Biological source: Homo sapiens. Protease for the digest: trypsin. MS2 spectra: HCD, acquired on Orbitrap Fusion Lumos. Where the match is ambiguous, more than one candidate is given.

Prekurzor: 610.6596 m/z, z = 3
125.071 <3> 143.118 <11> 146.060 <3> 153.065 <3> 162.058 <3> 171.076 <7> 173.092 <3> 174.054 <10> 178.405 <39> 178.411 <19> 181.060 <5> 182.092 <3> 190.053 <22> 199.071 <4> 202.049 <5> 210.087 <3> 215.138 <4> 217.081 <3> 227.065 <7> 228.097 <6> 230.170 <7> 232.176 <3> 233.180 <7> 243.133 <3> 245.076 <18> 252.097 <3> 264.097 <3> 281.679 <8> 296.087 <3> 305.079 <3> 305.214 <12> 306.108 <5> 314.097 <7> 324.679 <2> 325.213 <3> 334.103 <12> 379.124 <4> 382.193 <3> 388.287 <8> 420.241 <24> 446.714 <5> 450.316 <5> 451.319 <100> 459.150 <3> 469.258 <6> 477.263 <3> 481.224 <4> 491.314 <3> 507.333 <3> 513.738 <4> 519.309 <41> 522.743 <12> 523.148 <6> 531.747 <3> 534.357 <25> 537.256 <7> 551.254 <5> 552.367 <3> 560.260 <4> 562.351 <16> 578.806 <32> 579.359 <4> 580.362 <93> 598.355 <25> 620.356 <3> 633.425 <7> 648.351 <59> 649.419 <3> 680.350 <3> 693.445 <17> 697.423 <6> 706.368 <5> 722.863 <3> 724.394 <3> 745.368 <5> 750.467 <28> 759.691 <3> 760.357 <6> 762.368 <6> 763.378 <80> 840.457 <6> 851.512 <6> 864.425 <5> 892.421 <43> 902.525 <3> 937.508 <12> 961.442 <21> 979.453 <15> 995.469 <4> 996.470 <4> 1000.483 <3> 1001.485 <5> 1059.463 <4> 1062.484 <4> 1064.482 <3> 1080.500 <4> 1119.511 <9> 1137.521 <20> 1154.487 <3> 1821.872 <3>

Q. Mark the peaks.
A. 451.32 y1 +K(tmtpro), 580.36 y2 +E, 693.45 y3 +L, 750.47 y4 +G, 851.51 y5 +T, 420.24 b1 +(tmtpro)-D, 519.31 b2 +V, 648.35 b3 +E, 763.38 b4 +D, 892.42 b5 +E, 979.45 b6 +S, 1080.50 b7 +T, 1137.52 b8 +G, 562.35 y2-H2O, 281.68 y2-H2O++, 745.37 b4-H2O, 961.44 b6-H2O, 1062.48 b7-H2O, 1119.51 b8-H2O, 491.31 a2, 620.36 a3, 864.43 a5, 199.07 internal ES-H2O, 215.14 internal LE-CO, 217.08 internal ES, 227.07 internal ED-H2O, 243.13 internal LE, 245.08 internal ED, 305.21 tag ion

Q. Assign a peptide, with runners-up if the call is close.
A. (tmtpro)-DVEDESTGLEK(tmtpro)
Probability correct: 0.99

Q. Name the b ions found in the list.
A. b1, b2, b3, b4, b5, b6, b7 and b8.

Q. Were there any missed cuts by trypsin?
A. Count: 0.

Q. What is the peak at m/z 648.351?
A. At m/z 648.351 the ion is b3, which denotes the first 3 residues (DVE), charge 1+.

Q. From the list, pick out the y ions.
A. y1, y2, y3, y4 and y5.